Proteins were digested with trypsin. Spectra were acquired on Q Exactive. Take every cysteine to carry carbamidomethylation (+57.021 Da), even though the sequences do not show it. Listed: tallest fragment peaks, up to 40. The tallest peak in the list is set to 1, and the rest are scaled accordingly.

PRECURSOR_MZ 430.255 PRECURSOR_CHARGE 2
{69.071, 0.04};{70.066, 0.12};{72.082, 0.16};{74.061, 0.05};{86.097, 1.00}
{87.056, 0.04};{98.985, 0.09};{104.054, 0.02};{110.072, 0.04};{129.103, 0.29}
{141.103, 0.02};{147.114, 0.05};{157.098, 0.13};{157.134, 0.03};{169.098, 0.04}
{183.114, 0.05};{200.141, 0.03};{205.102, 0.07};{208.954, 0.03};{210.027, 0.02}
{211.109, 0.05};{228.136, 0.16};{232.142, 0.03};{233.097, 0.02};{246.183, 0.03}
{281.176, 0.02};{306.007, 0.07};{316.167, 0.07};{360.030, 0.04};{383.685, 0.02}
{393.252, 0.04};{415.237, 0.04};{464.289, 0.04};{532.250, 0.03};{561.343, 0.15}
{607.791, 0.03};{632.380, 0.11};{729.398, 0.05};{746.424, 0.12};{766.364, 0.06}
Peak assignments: [(147.114, "y1 +K"), (246.183, "y2 +V"), (393.252, "y3 +F"), (464.289, "y4 +A"), (561.343, "y5 +P"), (281.176, "y5++"), (632.380, "y6 +A"), (746.424, "y7 +N"), (228.136, "b2 +IN"), (129.103, "y1-H2O"), (729.398, "y7-NH3"), (211.109, "b2-NH3"), (200.141, "a2"), (141.103, "internal AP-CO"), (169.098, "internal AP"), (316.167, "internal PAF"), (415.237, "internal PAFV"), (70.066, "P immonium"), (72.082, "V immonium"), (86.097, "L/I immonium"), (87.056, "N immonium")]
Likeliest peptide: INAPAFVK 99%
Chemical formula: C41H66N10O10 | Calculated monoisotopic mass: 858.4963 Da | Bond coverage: 7 of 7 | Measured neutral mass: 858.495 Da